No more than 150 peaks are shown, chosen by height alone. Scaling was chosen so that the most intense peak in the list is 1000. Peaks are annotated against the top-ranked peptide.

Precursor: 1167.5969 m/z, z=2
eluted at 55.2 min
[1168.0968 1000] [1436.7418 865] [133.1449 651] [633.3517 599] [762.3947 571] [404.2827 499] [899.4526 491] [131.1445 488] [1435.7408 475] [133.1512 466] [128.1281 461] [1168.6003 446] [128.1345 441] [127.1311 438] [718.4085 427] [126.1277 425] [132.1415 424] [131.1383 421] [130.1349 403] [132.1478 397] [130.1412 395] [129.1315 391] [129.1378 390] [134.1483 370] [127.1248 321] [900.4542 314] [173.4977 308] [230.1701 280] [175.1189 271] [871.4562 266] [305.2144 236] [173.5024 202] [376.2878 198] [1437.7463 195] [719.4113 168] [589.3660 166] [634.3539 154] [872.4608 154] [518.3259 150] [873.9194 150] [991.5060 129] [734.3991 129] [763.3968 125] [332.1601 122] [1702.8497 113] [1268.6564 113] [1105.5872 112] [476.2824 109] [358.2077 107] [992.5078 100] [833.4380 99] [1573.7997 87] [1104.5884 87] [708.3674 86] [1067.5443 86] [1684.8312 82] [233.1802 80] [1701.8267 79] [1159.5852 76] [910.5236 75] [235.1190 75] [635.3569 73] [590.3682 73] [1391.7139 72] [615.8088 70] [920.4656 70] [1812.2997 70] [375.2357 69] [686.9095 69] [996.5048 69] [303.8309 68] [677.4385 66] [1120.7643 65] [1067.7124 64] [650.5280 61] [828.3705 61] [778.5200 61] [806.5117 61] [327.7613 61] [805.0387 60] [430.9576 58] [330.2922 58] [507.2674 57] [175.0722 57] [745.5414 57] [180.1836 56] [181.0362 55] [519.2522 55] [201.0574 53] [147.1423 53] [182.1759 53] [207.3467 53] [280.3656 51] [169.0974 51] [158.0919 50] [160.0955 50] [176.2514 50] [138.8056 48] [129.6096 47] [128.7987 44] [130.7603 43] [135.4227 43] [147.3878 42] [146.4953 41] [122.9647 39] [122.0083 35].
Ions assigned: reporter ion = 133.1449; b(3) = 633.3517; b(4) = 762.3947; b(1) = 404.2827; b(5) = 899.4526; reporter ion = 131.1445; y(13) = 1435.7408; reporter ion = 133.1512; reporter ion = 128.1281; reporter ion = 128.1345; reporter ion = 127.1311; y(6) = 718.4085; reporter ion = 126.1277; reporter ion = 132.1415; reporter ion = 131.1383; reporter ion = 130.1349; reporter ion = 132.1478; reporter ion = 130.1412; reporter ion = 129.1315; reporter ion = 129.1378; reporter ion = 134.1483; reporter ion = 127.1248; b(5) iso1 = 900.4542; y(1) = 175.1189; a(5) = 871.4562; cleaved tag = 305.2144; a(1) = 376.2878; y(6) iso1 = 719.4113; y(5) = 589.3660; b(3) iso1 = 634.3539; a(5) iso1 = 872.4608; b(2) = 518.3259; y(9) = 991.5060; a(4) = 734.3991; b(4) iso1 = 763.3968; internal PAY = 332.1601; y(10) iso1 = 1105.5872; y(4) = 476.2824; y(3)-NH3 = 358.2077; y(9) iso1 = 992.5078; y(7) = 833.4380; y(10) = 1104.5884; b(7) = 1067.5443; internal HP = 235.1190; b(3) iso2 = 635.3569; y(5) iso1 = 590.3682; y(8) = 920.4656; y(3) = 375.2357; b(6) = 996.5048; internal PA = 169.0974; y(1)-NH3 = 158.0919
Peptide: [TMTpro]-VNDEHPAYLASDEITTVR (99%)
Chemical formula: C95[13C]7H161N25[15N]2O35
Calculated mass: 2333.1824 Da
Matched intensity: 68%
Backbone bonds with an ion: 16 of 17
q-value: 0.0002
Organism: Rattus norvegicus

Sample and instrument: The sample material stems from Rattus norvegicus. Recorded for this sample: material: whole brain. Digestion was done with trypsin. Spectra were recorded on Orbitrap Fusion using HCD fragmentation.